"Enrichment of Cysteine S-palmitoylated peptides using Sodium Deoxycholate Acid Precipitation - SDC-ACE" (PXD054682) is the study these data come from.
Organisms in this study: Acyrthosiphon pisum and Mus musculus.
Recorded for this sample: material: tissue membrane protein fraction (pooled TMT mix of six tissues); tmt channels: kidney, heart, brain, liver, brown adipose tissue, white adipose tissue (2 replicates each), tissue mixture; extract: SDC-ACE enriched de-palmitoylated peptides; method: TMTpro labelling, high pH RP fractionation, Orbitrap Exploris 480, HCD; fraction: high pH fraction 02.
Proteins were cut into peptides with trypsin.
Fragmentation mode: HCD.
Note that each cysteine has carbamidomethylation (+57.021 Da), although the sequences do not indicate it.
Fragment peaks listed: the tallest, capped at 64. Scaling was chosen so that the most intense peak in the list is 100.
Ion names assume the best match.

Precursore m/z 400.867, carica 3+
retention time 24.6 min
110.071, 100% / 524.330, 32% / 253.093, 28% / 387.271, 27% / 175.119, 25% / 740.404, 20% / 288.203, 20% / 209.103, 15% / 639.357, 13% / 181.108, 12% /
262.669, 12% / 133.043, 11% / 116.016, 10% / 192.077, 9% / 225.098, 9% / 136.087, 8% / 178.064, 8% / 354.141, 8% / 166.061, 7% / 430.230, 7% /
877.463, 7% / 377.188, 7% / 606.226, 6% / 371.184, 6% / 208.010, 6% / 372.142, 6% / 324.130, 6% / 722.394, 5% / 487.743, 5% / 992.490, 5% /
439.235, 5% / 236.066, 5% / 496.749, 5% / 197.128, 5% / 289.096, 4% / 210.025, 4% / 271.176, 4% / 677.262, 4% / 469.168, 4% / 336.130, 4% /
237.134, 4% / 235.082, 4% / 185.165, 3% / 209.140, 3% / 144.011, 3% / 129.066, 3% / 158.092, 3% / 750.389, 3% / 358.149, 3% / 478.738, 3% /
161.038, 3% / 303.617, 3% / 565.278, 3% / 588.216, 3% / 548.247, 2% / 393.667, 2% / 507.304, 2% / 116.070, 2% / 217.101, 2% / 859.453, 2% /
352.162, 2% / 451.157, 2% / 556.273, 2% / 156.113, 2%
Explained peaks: 110.071 is imm H | 158.092 is y1-NH3 | 175.119 is y1 | 181.108 is a2 | 209.103 is b2 | 209.140 is int HV-CO | 225.098 is int HD-CO | 237.134 is int HV | 253.093 is int HD | 262.669 is y4²⁺ | 271.176 is y2-NH3 | 288.203 is y2 | 324.130 is b3 | 336.130 is int DHT-H2O | 352.162 is int DHV | 354.141 is int DHT | 377.188 is y9³⁺ | 387.271 is y3 | 430.230 is y7-H2O²⁺ | 439.235 is y7²⁺ | 469.168 is int DHTD | 487.743 is y8-H2O²⁺ | 496.749 is y8²⁺ | 507.304 is y4-NH3 | 524.330 is y4 | 556.273 is y9-H2O²⁺ | 565.278 is y9²⁺ | 639.357 is y5 | 677.262 is b6 | 722.394 is y6-H2O | 740.404 is y6 | 859.453 is y7-H2O | 877.463 is y7 | 992.490 is y8
Ranking:
- AHDHTDHVIR [99%]
PTMs: none
Elemental formula: C50H77N19O16
Explained intensity: 75%
Bonds covered: 9 of 9
Protein: Cytochrome P450 4B1 (Cyp4b1, Q64462)
Location: 253-262
Precursor neutral mass: 1199.579 Da
Cleavage: one end was not made by the enzyme
Order not shown by the fragments: none